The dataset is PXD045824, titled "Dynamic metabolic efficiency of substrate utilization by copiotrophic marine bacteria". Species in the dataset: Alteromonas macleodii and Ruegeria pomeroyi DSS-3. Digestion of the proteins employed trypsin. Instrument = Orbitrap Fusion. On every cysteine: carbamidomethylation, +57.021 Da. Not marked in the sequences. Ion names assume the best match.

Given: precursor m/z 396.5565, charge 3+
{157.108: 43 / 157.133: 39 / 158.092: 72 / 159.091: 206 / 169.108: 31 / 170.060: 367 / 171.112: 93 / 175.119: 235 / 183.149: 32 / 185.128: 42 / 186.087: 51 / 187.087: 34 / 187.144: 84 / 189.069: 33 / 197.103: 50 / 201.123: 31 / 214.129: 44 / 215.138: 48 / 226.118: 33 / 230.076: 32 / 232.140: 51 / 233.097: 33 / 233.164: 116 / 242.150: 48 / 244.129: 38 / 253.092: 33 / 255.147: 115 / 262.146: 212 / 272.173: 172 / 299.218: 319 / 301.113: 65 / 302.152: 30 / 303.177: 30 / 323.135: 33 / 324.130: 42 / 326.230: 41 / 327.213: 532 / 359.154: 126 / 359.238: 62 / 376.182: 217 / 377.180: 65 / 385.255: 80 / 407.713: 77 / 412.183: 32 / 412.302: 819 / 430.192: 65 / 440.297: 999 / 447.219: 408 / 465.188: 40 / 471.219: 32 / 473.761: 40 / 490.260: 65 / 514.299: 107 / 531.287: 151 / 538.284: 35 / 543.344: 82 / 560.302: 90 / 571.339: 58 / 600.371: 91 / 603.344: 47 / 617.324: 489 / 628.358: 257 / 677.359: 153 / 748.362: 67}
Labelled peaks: internal LA-CO at 157.13 | internal AN-CO at 158.09 | internal GL at 171.11 | internal LA at 185.13 | internal AN at 186.09 | internal MG at 189.07 | b2-NH3 at 197.10 | b2 at 214.13 | internal ND at 230.08 | internal GLA at 242.15 | y2-H2O at 244.13 | a3 at 299.22 | internal AND at 301.11 | internal IMG at 302.15 | b3 at 327.21 | y3-NH3 at 359.15 | y3 at 376.18 | a4 at 412.30 | y4-NH3 at 430.19 | b4 at 440.30 | y4 at 447.22 | a5 at 543.34 | y5 at 560.30 | b5 at 571.34 | y6 at 617.32 | b6 at 628.36 | y7 at 748.36
Likeliest peptide: RGLIMGLANDK
Estimated confidence: 99%
Alternative assignments: n/a
Modifications: none
Bonds covered: 7 of 10
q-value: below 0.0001
Source protein: Enoyl-[acyl-carrier-protein] reductase [NADH] (fabI-2, Q5LRI6)
Residues: 10-20
Protein's organism: Ruegeria pomeroyi
Precursor neutral mass: 1186.648 Da
Residues the ladder does not order: R1-G2, N9-K11